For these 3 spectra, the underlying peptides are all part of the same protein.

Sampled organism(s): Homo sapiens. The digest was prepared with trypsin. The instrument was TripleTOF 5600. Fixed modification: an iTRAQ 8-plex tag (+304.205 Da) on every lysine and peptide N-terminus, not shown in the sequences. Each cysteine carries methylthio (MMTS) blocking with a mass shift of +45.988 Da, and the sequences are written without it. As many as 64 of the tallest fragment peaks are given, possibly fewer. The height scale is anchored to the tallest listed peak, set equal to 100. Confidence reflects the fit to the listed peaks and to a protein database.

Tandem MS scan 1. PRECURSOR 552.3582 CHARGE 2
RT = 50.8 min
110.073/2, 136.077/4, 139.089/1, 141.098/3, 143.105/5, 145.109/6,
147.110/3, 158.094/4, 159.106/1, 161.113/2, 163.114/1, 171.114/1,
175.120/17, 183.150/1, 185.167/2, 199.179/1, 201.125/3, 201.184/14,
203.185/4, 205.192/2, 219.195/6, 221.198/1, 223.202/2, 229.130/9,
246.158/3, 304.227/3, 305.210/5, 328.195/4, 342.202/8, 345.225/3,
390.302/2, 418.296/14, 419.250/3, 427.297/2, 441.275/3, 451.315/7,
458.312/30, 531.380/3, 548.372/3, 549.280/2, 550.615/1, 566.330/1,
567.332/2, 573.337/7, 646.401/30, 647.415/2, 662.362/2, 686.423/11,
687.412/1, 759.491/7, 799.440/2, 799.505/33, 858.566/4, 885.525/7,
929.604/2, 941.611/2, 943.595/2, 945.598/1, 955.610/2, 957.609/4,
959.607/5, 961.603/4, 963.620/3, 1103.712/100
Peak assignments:
- y(1)+ +R, 175.120
- y(2)+ +A, 246.158
- y(3)+ +V, 345.225
- y(4)+ +I, 458.312
- y(5)+ +D, 573.337
- y(6)+ +L, 686.423
- b(1)+ +L, 418.296
- b(2)+ +L, 531.380
- b(3)+ +D, 646.401
- b(4)+ +I, 759.491
- b(5)+ +V, 858.566
- b(6)+ +A, 929.604
- y(1)-NH3+, 158.094
- y(2)-NH3+, 229.130
- y(3)-NH3+, 328.195
- y(4)-NH3+, 441.275
- a(1)+, 390.302
- prec+, 1103.712
- int(LDI), 342.202
Interpretation: LLDIVAR
Match confidence: 99%

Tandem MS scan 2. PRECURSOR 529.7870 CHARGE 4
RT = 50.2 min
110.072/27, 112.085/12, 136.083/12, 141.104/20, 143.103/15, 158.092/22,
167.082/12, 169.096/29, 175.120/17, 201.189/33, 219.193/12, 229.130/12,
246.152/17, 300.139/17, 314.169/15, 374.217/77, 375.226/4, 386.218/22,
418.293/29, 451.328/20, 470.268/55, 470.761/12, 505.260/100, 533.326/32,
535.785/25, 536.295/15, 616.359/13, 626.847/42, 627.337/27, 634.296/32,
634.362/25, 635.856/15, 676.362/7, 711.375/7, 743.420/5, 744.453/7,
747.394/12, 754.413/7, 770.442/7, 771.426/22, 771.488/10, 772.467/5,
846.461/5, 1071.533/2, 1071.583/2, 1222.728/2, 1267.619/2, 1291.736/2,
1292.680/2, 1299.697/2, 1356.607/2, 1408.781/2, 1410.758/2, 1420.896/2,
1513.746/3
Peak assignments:
- y(1)+ +R, 175.120
- y(2)+ +A, 246.152
- y(4)+ +GA, 374.217
- y(5)+ +M, 505.260
- y(6)+ +E, 634.296
- y(7)+ +L, 747.394
- y(8)+ +V, 846.461
- b(1)+ +L, 418.293
- b(2)+ +D, 533.326
- b(3)+ +T, 634.362
- b(4)+ +H, 771.426
- b(4)++, 386.218
- b(6)++ +PA, 470.268
- b(7)++ +M, 535.785
- y(1)-NH3+, 158.092
- y(2)-NH3+, 229.130
- b(3)-H2O+, 616.359
- b(9)-H2O++, 626.847
- b(10)-H2O++, 676.362
- int(PA-CO), 141.104
- int(PA), 169.096
- int(PAM), 300.139
- imm H, 110.072
Interpretation: LDTHPAMVTVLEMGAAR
Match confidence: 99%

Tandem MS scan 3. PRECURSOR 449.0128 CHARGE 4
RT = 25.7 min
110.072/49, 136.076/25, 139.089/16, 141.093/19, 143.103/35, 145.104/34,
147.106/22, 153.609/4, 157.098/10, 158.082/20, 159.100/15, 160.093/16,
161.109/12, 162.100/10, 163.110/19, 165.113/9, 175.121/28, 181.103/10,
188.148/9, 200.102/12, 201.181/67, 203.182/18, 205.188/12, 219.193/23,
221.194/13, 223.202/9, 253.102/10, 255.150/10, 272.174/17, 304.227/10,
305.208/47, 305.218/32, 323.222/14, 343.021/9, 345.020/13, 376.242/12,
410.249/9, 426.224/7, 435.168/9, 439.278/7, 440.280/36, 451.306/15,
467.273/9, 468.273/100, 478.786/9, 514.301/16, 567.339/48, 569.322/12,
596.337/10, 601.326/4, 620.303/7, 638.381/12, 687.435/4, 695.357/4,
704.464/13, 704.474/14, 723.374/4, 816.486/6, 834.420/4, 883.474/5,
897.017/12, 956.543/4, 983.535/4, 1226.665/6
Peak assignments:
- y(1)+ +R, 175.121
- y(2)+ +P, 272.174
- y(3)+ +K, 704.474
- y(4)++ +D, 410.249
- y(5)+ +H, 956.543
- y(5)++, 478.786
- y(6)++ +A, 514.301
- b(1)+ +Y, 468.273
- b(2)+ +V, 567.339
- b(3)+ +A, 638.381
- y(2)-NH3+, 255.150
- y(3)-NH3+, 687.435
- y(7)-H2O++, 569.322
- a(1)+, 440.280
- prec++, 897.017
- imm H, 110.072
- imm Y, 136.076
Interpretation: YVAQAHDKPR
Match confidence: 99%

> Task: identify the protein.
Heat shock protein 75 kDa, mitochondrial (TRAP1, Q12931).

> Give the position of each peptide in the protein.
LLDIVAR (97-103), YVAQAHDKPR (317-326), LDTHPAMVTVLEMGAAR (603-619).

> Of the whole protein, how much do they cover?
The coverage comes to 34 of 704 residues, or 5%.